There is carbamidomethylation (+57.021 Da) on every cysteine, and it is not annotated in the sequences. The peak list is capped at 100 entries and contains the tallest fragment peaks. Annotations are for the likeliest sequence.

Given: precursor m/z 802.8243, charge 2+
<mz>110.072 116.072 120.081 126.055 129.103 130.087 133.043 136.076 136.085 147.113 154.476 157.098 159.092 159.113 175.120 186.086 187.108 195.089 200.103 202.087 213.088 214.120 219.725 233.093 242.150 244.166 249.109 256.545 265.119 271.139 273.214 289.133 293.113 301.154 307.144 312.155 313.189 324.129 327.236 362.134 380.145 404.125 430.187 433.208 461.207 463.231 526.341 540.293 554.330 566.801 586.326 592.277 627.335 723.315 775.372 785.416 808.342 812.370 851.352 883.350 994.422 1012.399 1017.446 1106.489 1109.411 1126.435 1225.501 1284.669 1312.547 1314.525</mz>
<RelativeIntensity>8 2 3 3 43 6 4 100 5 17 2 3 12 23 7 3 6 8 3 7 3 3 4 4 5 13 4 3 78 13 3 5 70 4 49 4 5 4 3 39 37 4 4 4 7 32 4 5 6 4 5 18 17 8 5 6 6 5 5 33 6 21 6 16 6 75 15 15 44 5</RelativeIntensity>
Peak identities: 147.11: y(1)+ +K, 307.14: y(2)+ +C, 463.23: y(4)+ +GV, 592.28: y(5)+ +E, 723.32: y(6)+ +M, 883.35: y(7)+ +C, 1012.40: y(8)+ +E, 1126.44: y(9)+ +N, 1225.50: y(10)+ +V, 1312.55: y(11)+ +S, 293.11: b(2)+ +YE, 380.15: b(3)+ +S, 129.10: y(1)-H2O+, 130.09: y(1)-NH3+, 289.13: y(2)-H2O+, 1109.41: y(9)-NH3+, 362.13: b(3)-H2O+, 461.21: b(4)-H2O+, 265.12: a(2)+, 157.10: int. GV, 159.11: int. SV-CO, 187.11: int. SV, 214.12: int. VN, 404.13: int. NEC, 133.04: immonium C(cam), 136.08: immonium Y
Interpretation: YESVNECMEGVCK
Confidence in the match: secure
Theoretical neutral mass: 1603.6317 Da
Share of listed intensity explained: 74%
Protein: Enhancer of rudimentary homolog (ERH, P84090)
Protein positions: 22-34
Protein's organism: Homo sapiens

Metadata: The sample under study is from Homo sapiens. Sample conditions: strain: HEK293T; material: cells; method: Q Exactive, data-dependent MS/MS. Fragmentation method: HCD.